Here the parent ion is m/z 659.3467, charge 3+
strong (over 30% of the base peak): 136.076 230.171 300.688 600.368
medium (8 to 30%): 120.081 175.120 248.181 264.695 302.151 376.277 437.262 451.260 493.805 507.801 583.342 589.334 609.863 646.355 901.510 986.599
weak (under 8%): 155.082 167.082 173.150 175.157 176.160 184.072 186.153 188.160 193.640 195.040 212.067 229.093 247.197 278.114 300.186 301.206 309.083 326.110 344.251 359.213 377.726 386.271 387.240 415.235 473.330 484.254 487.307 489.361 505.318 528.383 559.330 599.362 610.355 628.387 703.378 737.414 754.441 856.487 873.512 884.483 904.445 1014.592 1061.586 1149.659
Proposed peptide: (tmt)-RVDPGFIYNNNNNLP
Confidence: confident
Elemental formula: C85[13C]4H135N24[15N]O26 | Share of listed intensity explained: 67% | Bond coverage: 8 of 14 | Order not fixed by the main ion series: V2-D3, P4-G5, N11-P15
Peak annotations:
  120.08 imm(F)
  136.08 imm(Y)
  155.08 int. PG
  193.64 b1++
  229.09 int. NN
  230.17 intact tag
  278.11 int. YN
  300.69 b3++
  302.15 int. PGF
  377.73 b5++
  386.27 b1
  415.24 int. PGFI
  451.26 b6++
  507.80 b7++
  583.34 b3-NH3
  589.33 b8++
  600.37 b3
  646.36 b9++
  703.38 b10++
  737.41 b5-NH3
  754.44 b5
  873.51 a6
  884.48 b6-NH3
  901.51 b6
  986.60 a7
  1014.59 b7

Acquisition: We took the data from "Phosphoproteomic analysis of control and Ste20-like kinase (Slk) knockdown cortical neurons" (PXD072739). Source organism: Mus musculus. Recorded for this sample: material: cultured cortical neurons; time: 14-15 days in vitro; medium: Basal Medium Eagle with B-27, FBS, glucose, L-glutamine; extract: phosphopeptide enrichment; mixed conditions: control vector (channels 126-128C) and Slk knockdown shRNA (channels 129N-131). enzyme=trypsin. The instrument in this experiment was Q Exactive; ions were fragmented by HCD.